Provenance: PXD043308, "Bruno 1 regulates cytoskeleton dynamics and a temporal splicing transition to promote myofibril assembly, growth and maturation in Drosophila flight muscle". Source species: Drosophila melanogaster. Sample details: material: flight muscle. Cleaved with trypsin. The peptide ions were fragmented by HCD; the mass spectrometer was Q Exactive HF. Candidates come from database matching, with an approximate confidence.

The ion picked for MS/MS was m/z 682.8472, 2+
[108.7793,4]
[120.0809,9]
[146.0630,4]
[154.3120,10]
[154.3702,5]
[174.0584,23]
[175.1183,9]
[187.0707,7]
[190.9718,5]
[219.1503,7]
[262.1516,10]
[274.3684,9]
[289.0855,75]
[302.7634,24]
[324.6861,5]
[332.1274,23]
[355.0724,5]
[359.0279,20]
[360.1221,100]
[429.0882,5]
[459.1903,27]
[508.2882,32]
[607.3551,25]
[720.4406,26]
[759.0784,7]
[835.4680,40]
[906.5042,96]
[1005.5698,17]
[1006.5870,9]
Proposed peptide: (ac)-MDAVADIVFVSR (almost certain, 99%)
Modifications: acetylation on the N-terminus
Molecular formula: C60H97N15O19S
Calculated monoisotopic mass: 1363.6806 Da
Mass error: -0.5 ppm
Cleavages seen: 10 of 11
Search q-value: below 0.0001
Protein match: Protein Obscurin (Obsc, A8DYP0)
Precursor neutral mass: 1363.680 Da
Order not fixed by the main ion series: F9-V10
Peak identities:
175.1183 y1
262.1516 y2
508.2882 y4
607.3551 y5
720.4406 y6
835.4680 y7
906.5042 y8
1005.5698 y9
174.0584 b1
289.0855 b2
360.1221 b3
459.1903 b4
146.0630 a1
332.1274 a3
187.0707 int(DA)
120.0809 immonium F